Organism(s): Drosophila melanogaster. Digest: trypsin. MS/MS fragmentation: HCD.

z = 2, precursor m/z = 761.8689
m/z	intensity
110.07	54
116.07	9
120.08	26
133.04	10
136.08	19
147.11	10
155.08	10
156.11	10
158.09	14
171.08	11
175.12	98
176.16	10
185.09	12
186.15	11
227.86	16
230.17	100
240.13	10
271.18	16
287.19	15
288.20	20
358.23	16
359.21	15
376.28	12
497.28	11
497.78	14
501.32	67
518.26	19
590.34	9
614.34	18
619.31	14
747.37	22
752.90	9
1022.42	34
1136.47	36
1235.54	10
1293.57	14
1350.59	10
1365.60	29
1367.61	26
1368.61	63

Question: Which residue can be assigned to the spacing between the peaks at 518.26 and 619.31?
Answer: The gap comes to 101.05. The residue that fits is threonine (T), residue mass 101.05.

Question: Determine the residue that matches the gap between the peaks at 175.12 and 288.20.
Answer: That is a gap of 113.08, so it matches leucine or isoleucine (L/I) (residue mass 113.08).

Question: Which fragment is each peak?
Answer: 133.04: immonium C(cam); 158.09: y1-NH3+; 175.12: y1+; 230.17: whole tag; 271.18: y2-NH3+; 287.19: b1+; 288.20: y2+; 358.23: b2+; 501.32: y4+; 518.26: b3+; 619.31: b4+; 747.37: b5+; 1022.42: b7+; 1136.47: b8+; 1235.54: b9+

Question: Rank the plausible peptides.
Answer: (tmt)-GAC(cam)TQC(cam)DNVIR
Certainty: firm, 99%

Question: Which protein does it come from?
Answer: Polycomb protein Scm (Scm, Q9VHA0), residues 102 to 112.

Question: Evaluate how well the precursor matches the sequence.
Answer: The theoretical value, m/z 761.8688, yields a relative error of +0.1 ppm.